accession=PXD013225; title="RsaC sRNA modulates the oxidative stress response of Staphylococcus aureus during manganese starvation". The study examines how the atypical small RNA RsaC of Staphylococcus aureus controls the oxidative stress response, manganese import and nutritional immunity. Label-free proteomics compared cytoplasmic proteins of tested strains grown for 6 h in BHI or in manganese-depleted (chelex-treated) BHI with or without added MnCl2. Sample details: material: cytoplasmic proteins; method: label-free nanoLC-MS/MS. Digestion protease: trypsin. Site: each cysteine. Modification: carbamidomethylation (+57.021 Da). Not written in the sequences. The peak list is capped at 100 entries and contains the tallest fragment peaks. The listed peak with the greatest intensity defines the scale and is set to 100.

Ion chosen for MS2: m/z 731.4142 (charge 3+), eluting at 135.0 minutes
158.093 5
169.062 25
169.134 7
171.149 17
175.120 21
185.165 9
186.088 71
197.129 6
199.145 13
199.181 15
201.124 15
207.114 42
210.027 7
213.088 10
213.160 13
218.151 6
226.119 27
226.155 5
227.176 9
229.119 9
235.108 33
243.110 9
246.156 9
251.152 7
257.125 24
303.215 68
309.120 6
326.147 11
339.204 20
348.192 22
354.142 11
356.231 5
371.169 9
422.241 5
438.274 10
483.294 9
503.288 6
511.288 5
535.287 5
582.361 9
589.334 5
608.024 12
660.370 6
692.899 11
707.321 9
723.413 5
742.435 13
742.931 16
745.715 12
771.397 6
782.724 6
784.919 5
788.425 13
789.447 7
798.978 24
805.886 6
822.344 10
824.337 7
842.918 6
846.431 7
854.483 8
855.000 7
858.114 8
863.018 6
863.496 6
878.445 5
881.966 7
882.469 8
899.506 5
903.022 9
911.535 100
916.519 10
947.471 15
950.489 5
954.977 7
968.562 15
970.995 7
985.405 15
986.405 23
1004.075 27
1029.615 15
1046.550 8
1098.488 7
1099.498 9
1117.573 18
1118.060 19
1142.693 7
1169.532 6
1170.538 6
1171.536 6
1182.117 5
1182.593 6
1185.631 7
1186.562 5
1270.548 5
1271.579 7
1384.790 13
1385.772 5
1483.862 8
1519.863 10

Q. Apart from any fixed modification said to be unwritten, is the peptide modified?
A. Negative.

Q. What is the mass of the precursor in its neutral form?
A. The expression (m/z − 1.00728) × 3 evaluates to 2191.221 Da.

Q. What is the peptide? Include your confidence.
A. GQANPQLVNQLLKQELDKR
Assignment confidence: fairly confident

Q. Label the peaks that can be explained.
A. 158.093 (a2+) | 169.062 (b2-NH3+) | 175.120 (y1+) | 185.165 (internal LV-CO) | 186.088 (b2+) | 199.181 (internal LL-CO) | 201.124 (internal LD-CO) | 213.160 (internal LV) | 226.119 (internal PQ) | 227.176 (internal LL) | 229.119 (internal LD) | 243.110 (internal NQ) | 257.125 (b3+) | 303.215 (y2+) | 339.204 (internal PQL) | 354.142 (b4-NH3+) | 371.169 (b4+) | 438.274 (internal PQLV) | 660.370 (y5+) | 692.899 (y11++) | 742.435 (y12++) | 742.931 (y12++ iso1) | 771.397 (y6-NH3+) | 788.425 (y6+) | 798.978 (y13++) | 899.506 (y7-NH3+) | 903.022 (y15-NH3++) | 911.535 (y15++) | 916.519 (y7+) | 968.562 (y16++) | 1004.075 (y17++) | 1029.615 (y8+) | 1142.693 (y9+) | 1384.790 (y11+) | 1483.862 (y12+)
Likely interfering peptide: VVAGVGVPQITAIYDCATEAR/3 at m/z 730.71, with 199.145 (b2+) | 246.156 (y2+) | 483.294 (b6+) | 582.361 (b7+) | 707.321 (y6+) | 822.344 (y7+) | 985.405 (y8+) | 1098.488 (y9+) | 1169.532 (y10+)